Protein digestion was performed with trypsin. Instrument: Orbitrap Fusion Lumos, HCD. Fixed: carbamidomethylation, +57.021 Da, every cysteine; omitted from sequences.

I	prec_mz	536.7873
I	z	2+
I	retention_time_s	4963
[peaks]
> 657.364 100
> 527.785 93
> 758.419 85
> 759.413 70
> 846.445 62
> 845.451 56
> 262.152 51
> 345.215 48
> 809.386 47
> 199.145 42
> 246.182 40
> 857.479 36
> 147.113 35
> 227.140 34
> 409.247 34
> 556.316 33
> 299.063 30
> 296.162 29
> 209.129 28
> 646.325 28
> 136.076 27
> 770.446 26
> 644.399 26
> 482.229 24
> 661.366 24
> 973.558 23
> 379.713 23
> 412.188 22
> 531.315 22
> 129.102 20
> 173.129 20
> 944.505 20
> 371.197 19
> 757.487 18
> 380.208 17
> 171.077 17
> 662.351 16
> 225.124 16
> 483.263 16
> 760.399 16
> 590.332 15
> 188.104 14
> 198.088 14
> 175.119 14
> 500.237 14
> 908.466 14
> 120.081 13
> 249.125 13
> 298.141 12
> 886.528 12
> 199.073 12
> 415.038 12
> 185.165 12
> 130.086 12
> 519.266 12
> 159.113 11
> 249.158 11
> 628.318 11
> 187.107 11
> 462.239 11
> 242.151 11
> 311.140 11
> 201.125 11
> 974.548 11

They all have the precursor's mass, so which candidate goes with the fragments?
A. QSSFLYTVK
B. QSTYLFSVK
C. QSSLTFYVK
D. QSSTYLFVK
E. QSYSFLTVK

QSSLTFYVK, option C.

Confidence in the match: 99%
Peaks accounted for:
657.36  y5
527.79  prec-H2O++
809.39  b7-H2O
246.18  y2
857.48  y7
147.11  y1
409.25  y3
556.32  y4
646.33  b6-H2O
136.08  imm. Y
770.45  y6
412.19  internal-TFY
129.10  y1-H2O
944.51  y8
188.10  a2
198.09  b2-H2O
500.24  b5-NH3
120.08  imm. F
199.07  b2-NH3
130.09  y1-NH3